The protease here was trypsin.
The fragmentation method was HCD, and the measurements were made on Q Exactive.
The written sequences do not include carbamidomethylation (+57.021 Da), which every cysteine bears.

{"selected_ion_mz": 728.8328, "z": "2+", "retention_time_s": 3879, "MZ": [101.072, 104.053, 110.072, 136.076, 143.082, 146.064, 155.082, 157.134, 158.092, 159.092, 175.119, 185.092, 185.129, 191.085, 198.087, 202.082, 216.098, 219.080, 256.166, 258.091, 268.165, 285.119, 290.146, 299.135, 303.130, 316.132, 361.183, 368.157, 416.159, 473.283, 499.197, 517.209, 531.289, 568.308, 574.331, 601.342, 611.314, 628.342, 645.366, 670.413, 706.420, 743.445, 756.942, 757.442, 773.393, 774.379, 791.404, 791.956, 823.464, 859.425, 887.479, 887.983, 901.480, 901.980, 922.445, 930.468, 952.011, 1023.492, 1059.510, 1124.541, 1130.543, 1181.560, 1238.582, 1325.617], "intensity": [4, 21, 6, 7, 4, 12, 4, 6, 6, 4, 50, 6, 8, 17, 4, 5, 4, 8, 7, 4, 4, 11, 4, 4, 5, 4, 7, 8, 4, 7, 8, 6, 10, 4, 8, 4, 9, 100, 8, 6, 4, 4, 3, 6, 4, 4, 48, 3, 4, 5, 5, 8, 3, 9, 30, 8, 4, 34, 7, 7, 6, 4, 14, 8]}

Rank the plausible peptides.
MSGGTTMYPGIADR (99%)

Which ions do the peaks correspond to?
628.342 [y6], 175.119 [y1], 791.404 [y7], 1023.492 [y9], 922.445 [y8], 104.053 [Imm-M], 191.085 [a2], 1238.582 [y12], 531.289 [y5], 611.314 [y6-NH3], 1325.617 [y13], 185.129 [internal-IA], 219.080 [b2], 1124.541 [y10], 136.076 [Imm-Y], 361.183 [y3], 517.209 [b6-H2O], 158.092 [y1-NH3], 157.134 [internal-IA-CO], 202.082 [internal-SGG], 303.130 [internal-SGGT], 1181.560 [y11], 198.087 [internal-GGT-H2O], 155.082 [internal-PG], 268.165 [internal-PGI], 216.098 [internal-GGT], 416.159 [b5-H2O], 258.091 [b3-H2O], 774.379 [y7-NH3], 773.393 [y7-H2O], 290.146 [y2]